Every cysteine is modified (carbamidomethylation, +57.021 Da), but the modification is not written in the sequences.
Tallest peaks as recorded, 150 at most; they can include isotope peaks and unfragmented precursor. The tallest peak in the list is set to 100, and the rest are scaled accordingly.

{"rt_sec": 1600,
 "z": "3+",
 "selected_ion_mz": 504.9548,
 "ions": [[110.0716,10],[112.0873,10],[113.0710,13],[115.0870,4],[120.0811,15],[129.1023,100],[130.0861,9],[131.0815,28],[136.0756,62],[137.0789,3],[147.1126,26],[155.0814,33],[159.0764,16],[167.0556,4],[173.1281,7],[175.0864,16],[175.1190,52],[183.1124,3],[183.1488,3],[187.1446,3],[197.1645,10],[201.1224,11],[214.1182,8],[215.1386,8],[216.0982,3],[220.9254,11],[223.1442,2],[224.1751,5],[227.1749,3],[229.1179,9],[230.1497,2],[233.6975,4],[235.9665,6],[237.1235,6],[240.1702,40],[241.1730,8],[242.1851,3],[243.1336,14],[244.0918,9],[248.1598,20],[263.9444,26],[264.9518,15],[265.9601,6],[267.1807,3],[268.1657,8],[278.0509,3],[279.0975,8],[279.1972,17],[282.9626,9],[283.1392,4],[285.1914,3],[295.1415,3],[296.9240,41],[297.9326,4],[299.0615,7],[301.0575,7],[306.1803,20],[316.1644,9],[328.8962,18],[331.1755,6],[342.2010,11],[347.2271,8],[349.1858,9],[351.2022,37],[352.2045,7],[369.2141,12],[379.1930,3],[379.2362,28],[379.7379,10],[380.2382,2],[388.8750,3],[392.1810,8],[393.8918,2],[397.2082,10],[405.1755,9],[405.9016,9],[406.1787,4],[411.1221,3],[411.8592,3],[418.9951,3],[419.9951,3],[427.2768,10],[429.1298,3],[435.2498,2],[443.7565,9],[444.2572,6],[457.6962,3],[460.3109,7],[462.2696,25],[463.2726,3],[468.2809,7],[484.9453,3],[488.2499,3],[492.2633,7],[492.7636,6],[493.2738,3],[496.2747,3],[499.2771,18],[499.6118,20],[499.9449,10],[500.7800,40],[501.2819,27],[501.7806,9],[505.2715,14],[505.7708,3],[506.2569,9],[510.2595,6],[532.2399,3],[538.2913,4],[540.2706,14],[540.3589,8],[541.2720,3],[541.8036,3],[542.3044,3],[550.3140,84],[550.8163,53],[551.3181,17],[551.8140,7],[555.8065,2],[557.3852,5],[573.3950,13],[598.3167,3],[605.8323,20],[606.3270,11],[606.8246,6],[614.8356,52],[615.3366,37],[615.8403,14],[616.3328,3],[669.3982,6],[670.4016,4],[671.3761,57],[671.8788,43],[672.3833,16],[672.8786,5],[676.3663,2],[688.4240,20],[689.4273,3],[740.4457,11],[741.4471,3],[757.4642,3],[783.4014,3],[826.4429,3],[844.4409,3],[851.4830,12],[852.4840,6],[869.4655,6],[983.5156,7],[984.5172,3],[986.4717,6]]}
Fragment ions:
ion	m/z
y1	175.1190
y4	557.3852
y4++	279.1972
y6	757.4642
y6++	379.2362
y7++	443.7565
y8++	500.7800
y9++	550.3140
y10++	614.8356
y11++	671.3761
b2	285.1914
y3-NH3	427.2768
y4-NH3	540.3589
y5-NH3	669.3982
y6-NH3	740.4457
y7-NH3++	435.2498
y8-NH3	983.5156
y8-NH3++	492.2633
y9-NH3++	541.8036
y10-H2O++	605.8323
b2-H2O	267.1807
b2-NH3	268.1657
b3-NH3	397.2082
b4-NH3	496.2747
prec-NH3+++	499.2771
internal LEV	342.2010
immonium R-NH3	112.0873
y6++ isotope	379.7379
y6++ 2nd isotope	380.2382
y7++ isotope	444.2572
y8-NH3++ isotope	492.7636
prec-NH3+++ isotope	499.6118
prec-NH3+++ 2nd isotope	499.9449
y8++ isotope	501.2819
y8++ 2nd isotope	501.7806
y9-NH3++ isotope	542.3044
y9++ isotope	550.8163
y9++ 2nd isotope	551.3181
y10++ isotope	615.3366
y10++ 2nd isotope	615.8403
y5-NH3 isotope	670.4016
y11++ isotope	671.8788
y11++ 2nd isotope	672.3833
y11++ 3rd isotope	672.8786
y6-NH3 isotope	741.4471
y8-NH3 isotope	984.5172
Best candidate: (carb)-KLEVNEAELLRR (confidence 0.99)
Formula: C64H113N21O21
Calculated mass: 1511.8420 Da
Precursor error: +0.4 ppm
Intensity explained: 42%
Bond coverage: 8 of 11
From protein: Caveolae-associated protein 1 (CAVIN1, Q6NZI2)
Protein positions: 137-148
Protein's organism: Homo sapiens
Stretches of unproven order: A7-E8, L9-R11

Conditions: Taxon: Homo sapiens. Conditions of this sample: material: lung tissue; clinical group: adjacent non-tumor lung; method: label-free LC-MS/MS, Q Exactive, basic reversed-phase fractionation; fraction: bRPLC fraction 12. The sample was digested using trypsin. Fragmentation method: HCD.